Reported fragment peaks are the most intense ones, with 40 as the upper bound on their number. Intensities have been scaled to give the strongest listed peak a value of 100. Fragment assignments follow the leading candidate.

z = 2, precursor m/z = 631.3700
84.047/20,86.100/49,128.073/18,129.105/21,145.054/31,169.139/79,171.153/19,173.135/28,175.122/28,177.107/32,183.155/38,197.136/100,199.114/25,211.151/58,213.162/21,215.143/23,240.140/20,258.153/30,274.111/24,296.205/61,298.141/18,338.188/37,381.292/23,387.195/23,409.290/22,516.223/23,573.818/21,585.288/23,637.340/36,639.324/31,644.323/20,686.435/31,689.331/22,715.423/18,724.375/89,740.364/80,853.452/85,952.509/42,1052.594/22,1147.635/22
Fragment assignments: {"86.100": "Imm-L/I", "175.122": "y(1)", "183.155": "a(2)", "211.151": "b(2)", "296.205": "int. PVV", "381.292": "a(4)", "409.290": "b(4)", "639.324": "y(5)", "740.364": "y(6)", "853.452": "y(7)", "952.509": "y(8)"}
Candidates, best first:
1) LPVVITVYSDR, 99%
Elemental formula: C58H96N14O17 | Matched intensity: 37% | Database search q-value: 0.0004 | Precursor neutral mass: 1260.725 Da | Residues the ladder does not order: L1-P2, V7-D10

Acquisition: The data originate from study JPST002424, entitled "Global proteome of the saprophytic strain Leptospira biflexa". Digestion protease: trypsin. Instrument used: Q Exactive.